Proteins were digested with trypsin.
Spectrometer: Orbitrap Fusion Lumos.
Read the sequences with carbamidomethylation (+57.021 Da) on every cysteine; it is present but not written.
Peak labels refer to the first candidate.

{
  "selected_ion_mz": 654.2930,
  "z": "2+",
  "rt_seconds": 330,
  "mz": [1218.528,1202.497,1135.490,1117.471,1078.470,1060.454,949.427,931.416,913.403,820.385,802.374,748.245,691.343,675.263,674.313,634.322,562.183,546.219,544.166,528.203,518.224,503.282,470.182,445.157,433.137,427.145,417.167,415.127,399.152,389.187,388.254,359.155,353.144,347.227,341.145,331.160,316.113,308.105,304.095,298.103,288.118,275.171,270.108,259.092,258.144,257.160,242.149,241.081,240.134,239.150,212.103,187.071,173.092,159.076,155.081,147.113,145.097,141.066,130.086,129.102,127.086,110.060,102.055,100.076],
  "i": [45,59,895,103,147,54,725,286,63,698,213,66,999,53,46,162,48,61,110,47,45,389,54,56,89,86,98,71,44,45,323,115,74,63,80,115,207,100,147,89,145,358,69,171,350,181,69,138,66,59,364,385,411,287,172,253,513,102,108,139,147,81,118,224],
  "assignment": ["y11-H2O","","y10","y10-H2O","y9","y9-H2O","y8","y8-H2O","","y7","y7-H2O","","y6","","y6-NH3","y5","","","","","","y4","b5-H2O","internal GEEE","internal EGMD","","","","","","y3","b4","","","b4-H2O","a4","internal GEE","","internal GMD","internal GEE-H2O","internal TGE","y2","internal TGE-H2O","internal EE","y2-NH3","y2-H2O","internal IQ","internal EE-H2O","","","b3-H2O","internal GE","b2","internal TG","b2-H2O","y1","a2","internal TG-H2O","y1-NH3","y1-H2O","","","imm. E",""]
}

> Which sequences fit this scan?
- ATGEEEGMDIQK [0.99]

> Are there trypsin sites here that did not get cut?
Zero missed sites.

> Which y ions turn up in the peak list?
y1, y2, y3, y4, y5, y6, y7, y8, y9 and y10.